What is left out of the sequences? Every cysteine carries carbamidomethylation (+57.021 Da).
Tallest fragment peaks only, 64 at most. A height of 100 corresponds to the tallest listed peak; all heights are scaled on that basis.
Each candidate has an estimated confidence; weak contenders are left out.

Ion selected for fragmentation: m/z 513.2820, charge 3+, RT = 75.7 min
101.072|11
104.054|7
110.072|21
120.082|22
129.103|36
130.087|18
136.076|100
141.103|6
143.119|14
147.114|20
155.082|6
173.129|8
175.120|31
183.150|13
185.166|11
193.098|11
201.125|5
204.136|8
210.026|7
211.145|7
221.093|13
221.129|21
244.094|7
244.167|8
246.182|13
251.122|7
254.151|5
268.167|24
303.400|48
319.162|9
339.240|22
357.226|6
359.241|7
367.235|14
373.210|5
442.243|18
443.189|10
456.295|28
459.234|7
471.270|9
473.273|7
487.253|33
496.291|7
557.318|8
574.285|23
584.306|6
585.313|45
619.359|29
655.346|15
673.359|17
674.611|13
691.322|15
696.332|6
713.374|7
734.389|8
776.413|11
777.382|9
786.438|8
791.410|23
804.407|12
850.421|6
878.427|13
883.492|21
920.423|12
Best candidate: VIDQQAPLVSPADGK (99%)
Elemental formula: C67H112N18O23; Monoisotopic mass: 1536.8148 Da; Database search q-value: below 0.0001; Stretches of unproven order: V1-Q5, P11-A12
Fragment ions: imm. Q = 101.072 | y1-H2O = 129.103 | y1-NH3 = 130.087 | y1 = 147.114 | a2 = 185.166 | y2 = 204.136 | int ADG = 244.094 | y3 = 319.162 | int DQQA = 443.189 | y5 = 487.253 | y6 = 574.285 | b5 = 584.306 | b6 = 655.346 | y7 = 673.359 | b7-H2O = 734.389 | y8 = 786.438 | y9 = 883.492

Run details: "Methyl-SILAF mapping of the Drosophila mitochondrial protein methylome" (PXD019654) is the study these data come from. Species sampled: Drosophila melanogaster. Protease used: trypsin. Fragmentation method: HCD.